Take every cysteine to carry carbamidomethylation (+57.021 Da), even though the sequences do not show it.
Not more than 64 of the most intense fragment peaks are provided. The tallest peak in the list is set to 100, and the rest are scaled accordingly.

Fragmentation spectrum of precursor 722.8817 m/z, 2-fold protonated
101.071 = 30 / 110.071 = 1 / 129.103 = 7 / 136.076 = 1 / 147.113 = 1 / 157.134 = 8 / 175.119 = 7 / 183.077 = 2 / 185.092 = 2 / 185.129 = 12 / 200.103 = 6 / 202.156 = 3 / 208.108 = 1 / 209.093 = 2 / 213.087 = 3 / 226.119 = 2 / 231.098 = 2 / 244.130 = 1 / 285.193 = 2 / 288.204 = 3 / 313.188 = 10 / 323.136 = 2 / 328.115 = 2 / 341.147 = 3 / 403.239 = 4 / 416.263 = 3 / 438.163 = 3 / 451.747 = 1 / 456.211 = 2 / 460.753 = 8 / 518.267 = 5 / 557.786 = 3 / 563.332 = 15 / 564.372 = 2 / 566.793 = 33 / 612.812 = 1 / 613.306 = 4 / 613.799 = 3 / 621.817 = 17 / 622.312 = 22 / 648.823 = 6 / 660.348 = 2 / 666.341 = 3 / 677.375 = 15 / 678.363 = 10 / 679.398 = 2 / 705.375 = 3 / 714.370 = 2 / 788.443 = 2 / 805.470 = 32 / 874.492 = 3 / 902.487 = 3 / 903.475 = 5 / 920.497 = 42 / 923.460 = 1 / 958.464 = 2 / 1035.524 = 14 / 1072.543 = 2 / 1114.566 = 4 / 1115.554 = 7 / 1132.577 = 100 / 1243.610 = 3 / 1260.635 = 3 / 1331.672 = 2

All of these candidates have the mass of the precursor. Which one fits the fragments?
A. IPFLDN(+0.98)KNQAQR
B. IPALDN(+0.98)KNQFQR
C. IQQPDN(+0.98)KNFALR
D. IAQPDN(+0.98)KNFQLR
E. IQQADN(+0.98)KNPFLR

Option D, IAQPDN(+0.98)KNFQLR. For the b and y ions, the match counts are 3 for A, 3 for B, 4 for C, 18 for D and 4 for E.

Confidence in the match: 99%
Assignments: 175.119 [y1]; 288.204 [y2]; 416.263 [y3]; 563.332 [y4]; 677.375 [y5]; 805.470 [y6]; 403.239 [y6²⁺]; 920.497 [y7]; 460.753 [y7²⁺]; 1035.524 [y8]; 518.267 [y8²⁺]; 1132.577 [y9]; 566.793 [y9²⁺]; 1260.635 [y10]; 1331.672 [y11]; 666.341 [y11²⁺]; 185.129 [b2]; 313.188 [b3]; 660.348 [y5-NH3]; 788.443 [y6-NH3]; 903.475 [y7-NH3]; 1114.566 [y9-H2O]; 1115.554 [y9-NH3]; 557.786 [y9-H2O²⁺]; 1243.610 [y10-NH3]; 621.817 [y10-H2O²⁺]; 622.312 [y10-NH3²⁺]; 157.134 [a2]; 285.193 [a3]; 714.370 [precursor-NH3²⁺]; 185.092 [internal PD-CO]; 200.103 [internal AQ]; 213.087 [internal PD]; 226.119 [internal QP]; 244.130 [internal N(+0.98)K]; 328.115 [internal PDN(+0.98)]; 341.147 [internal QPD]; 456.211 [internal PDN(+0.98)K]; 101.071 [immonium Q]